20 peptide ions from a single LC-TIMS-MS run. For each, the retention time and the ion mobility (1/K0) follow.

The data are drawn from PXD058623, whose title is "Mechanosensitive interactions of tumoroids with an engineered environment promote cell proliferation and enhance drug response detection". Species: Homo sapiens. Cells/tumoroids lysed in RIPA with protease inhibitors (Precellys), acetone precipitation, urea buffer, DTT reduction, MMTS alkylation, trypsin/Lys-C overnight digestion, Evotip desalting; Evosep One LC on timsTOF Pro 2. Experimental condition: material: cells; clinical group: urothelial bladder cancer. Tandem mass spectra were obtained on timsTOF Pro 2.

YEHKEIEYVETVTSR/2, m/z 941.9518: 19.7 min, 1/K0 1.077
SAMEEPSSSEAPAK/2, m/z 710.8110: 9.6 min, 1/K0 0.916
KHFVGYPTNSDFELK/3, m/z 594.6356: 22.0 min, 1/K0 0.818
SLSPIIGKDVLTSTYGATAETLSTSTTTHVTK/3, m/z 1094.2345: 34.3 min, 1/K0 1.203
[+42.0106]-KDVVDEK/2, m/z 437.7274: 16.7 min, 1/K0 0.767
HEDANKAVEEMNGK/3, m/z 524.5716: 8.5 min, 1/K0 0.789
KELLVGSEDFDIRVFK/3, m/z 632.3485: 36.1 min, 1/K0 0.871
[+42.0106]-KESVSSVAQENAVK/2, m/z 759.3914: 14.2 min, 1/K0 0.991
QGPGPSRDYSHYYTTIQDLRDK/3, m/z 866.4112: 23.9 min, 1/K0 1.010
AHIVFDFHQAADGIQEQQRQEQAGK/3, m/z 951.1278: 25.4 min, 1/K0 1.022
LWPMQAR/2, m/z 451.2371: 26.0 min, 1/K0 0.785
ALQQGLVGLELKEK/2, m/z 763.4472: 27.1 min, 1/K0 1.068
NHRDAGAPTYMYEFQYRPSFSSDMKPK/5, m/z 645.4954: 27.7 min, 1/K0 0.893
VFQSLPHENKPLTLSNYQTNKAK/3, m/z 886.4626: 19.3 min, 1/K0 1.028
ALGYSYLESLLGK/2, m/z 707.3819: 41.4 min, 1/K0 0.979
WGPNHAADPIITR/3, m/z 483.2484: 20.0 min, 1/K0 0.792
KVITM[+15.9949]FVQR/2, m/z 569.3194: 15.0 min, 1/K0 0.870
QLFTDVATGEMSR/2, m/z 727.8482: 28.8 min, 1/K0 0.972
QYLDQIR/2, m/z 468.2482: 17.9 min, 1/K0 0.792
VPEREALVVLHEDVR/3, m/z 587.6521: 23.4 min, 1/K0 0.859